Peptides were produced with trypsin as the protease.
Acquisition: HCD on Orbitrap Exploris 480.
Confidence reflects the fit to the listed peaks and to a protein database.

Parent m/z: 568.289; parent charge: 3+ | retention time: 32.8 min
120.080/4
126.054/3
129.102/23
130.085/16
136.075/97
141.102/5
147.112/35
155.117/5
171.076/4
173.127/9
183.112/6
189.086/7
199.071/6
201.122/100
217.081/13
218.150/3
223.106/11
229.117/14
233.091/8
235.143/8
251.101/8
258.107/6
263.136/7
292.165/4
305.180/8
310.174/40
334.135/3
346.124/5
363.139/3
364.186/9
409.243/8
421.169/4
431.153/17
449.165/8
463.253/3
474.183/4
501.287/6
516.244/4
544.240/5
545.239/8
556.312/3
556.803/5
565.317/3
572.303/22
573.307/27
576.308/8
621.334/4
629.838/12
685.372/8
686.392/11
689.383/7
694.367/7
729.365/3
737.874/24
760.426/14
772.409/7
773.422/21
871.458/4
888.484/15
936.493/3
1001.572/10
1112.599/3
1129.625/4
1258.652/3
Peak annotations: y1-H2O = 129.102; y1-NH3 = 130.085; y1 = 147.112; int(SE-CO) = 189.086; int(SE-H2O) = 199.071; a2 = 201.122; int(SE) = 217.081; y2 = 218.150; b2 = 229.117; int(EQ) = 258.107; y3 = 305.180; int(SEE) = 346.124; int(SEEQ) = 474.183; y9²⁺ = 501.287; y10-H2O²⁺ = 556.312; y10-NH3²⁺ = 556.803; y10²⁺ = 565.317; y5 = 576.308; y11²⁺ = 629.838; y13-NH3²⁺ = 729.365; y13²⁺ = 737.874; y7 = 760.426; y8-NH3 = 871.458; y8 = 888.484; y9 = 1001.572; y10-NH3 = 1112.599; y10 = 1129.625
Match: DLSEEQLQAIRDSAK
Confidence: 0.99
PTMs: none
Chemical formula: C70H119N21O28
Intensity explained: 46%
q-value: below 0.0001